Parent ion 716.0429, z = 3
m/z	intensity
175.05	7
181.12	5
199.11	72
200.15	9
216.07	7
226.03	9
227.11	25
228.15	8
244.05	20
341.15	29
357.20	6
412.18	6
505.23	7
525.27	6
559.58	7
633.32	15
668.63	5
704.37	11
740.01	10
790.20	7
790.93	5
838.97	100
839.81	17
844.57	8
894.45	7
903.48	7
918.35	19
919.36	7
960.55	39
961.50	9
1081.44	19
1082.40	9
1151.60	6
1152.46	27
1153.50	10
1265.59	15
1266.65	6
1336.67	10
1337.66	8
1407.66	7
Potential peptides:
#1 IINEPTAAALAYGLDKGTGN(deam)R - 0.95
Mods: deamidation on N20; Molecular formula: C93H152N26O32; Calculated mass: 2145.1066 Da; Mass error: +0.1 ppm; Explained intensity: 80%; Cleavages seen: 14 of 20; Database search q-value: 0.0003; Neutral mass: 2145.107 Da; Residues whose order the peaks leave open: G13-D15, G17-N20
Assignments:
y1: 175.05
y5: 505.23
y6: 633.32
y9: 918.35
y10: 1081.44
y11: 1152.46
y12: 1265.59
y13: 1336.67
y13++: 668.63
y14: 1407.66
y14++: 704.37
y15++: 740.01
y16++: 790.20
y17++: 838.97
y17+++: 559.58
y18++: 903.48
y19++: 960.55
b2: 227.11
b3: 341.15
y18-H2O++: 894.45
a2: 199.11
y9 iso1: 919.36
y10 iso1: 1082.40
y11 iso1: 1153.50
y12 iso1: 1266.65
y13 iso1: 1337.66

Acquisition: The protease here was trypsin. The mass spectrometer used was Orbitrap Fusion, with HCD as the fragmentation method. Fragment m/z values are accurate only to about 0.5.